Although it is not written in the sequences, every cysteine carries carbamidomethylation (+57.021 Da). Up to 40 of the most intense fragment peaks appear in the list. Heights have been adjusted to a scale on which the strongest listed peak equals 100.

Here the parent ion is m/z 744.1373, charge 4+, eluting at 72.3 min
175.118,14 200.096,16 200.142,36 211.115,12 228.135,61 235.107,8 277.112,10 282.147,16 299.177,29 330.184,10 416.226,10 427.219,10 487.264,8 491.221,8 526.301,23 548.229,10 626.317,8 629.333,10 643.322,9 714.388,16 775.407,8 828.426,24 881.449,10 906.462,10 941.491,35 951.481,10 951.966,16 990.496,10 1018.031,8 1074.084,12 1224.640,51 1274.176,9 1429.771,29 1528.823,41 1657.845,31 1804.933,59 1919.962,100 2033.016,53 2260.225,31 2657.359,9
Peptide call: NLAQVSTNLLDFEVTALHTVFEEARR
Conf.: 99%
Calculated monoisotopic mass: 2972.5356 Da
Precursor mass error: -5.2 ppm
Bonds covered: 15 of 25
Observed mass: 2972.520 Da
Order not shown by the fragments: N1-L2, S6-T7, T15-A16, L17-T19, V20-R25
Ion assignments:
175.118,14(y1) 200.096,16(?) 200.142,36(a2) 211.115,12(b2-NH3) 228.135,61(b2) 235.107,8(?) 277.112,10(?) 282.147,16(b3-NH3) 299.177,29(b3) 330.184,10(?) 416.226,10(?) 427.219,10(b4) 487.264,8(?) 491.221,8(internal-DFEV) 526.301,23(b5) 548.229,10(?) 626.317,8(?) 629.333,10(y10++) 643.322,9(y5-NH3) 714.388,16(b7) 775.407,8(?) 828.426,24(b8) 881.449,10(?) 906.462,10(y7) 941.491,35(b9) 951.481,10(y16-H2O++) 951.966,16(y16-NH3++) 990.496,10(y8-NH3) 1018.031,8(?) 1074.084,12(?) 1224.640,51(y21++) 1274.176,9(y22++) 1429.771,29(y12) 1528.823,41(y13) 1657.845,31(y14) 1804.933,59(y15) 1919.962,100(y16) 2033.016,53(y17) 2260.225,31(y19) 2657.359,9(y23-H2O)

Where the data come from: The proteins underwent trypsin digestion.